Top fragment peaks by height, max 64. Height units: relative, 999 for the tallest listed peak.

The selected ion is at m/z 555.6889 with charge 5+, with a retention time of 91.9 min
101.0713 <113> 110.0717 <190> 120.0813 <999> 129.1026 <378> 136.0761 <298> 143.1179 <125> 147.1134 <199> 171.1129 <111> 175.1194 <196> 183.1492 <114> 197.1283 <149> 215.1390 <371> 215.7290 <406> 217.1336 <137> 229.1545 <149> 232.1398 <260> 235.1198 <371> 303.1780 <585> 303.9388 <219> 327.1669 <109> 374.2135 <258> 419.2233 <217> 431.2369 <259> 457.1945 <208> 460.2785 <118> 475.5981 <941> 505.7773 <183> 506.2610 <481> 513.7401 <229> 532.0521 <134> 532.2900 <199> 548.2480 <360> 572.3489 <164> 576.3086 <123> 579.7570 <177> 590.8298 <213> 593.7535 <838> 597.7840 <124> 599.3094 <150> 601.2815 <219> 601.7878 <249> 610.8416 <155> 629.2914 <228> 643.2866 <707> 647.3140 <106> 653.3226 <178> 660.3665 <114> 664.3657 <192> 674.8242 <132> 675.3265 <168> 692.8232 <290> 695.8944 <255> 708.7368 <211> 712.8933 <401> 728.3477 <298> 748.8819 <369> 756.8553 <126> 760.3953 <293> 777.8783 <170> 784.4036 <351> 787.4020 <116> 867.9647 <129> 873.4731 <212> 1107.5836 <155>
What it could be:
* KTC[+57.0215]EEHQLC[+57.0215]VVAVLPHILDTGAAGR	0.99
Modified residues: carbamidomethylation on C3 and carbamidomethylation on C9
Molecular formula: C118H196N36O37S2
Precursor error: +2.8 ppm
Intensity explained: 39%
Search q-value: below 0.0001
From protein: Protein disulfide-isomerase A6 (Pdia6, Q922R8)
Location: 289-313
Species: Mus musculus
Order taken from the database: K1-Q7
Ion assignments: 101.0713: imm. Q | 110.0717: imm. H | 175.1194: y1 | 232.1398: y2 | 303.1780: y3 | 374.2135: y4 | 431.2369: y5 | 457.1945: b7^2 | 505.7773: y10^2 | 513.7401: b8^2 | 532.2900: y6 | 593.7535: b9^2 | 610.8416: y12^2 | 629.2914: y7-H2O | 643.2866: b10^2 | 647.3140: y7 | 660.3665: y13^2 | 692.8232: b11^2 | 695.8944: y14^2 | 728.3477: b12^2 | 760.3953: y8 | 777.8783: b13^2 | 873.4731: y9 | 1107.5836: y11

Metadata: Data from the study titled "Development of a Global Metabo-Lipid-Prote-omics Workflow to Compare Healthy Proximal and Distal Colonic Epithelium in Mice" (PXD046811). Origin (species): Mus musculus. The sample: genotype: wild type; health: healthy. The peptides result from digestion with trypsin. Mass spectrometer: Q Exactive HF-X. Fragmentation method: HCD.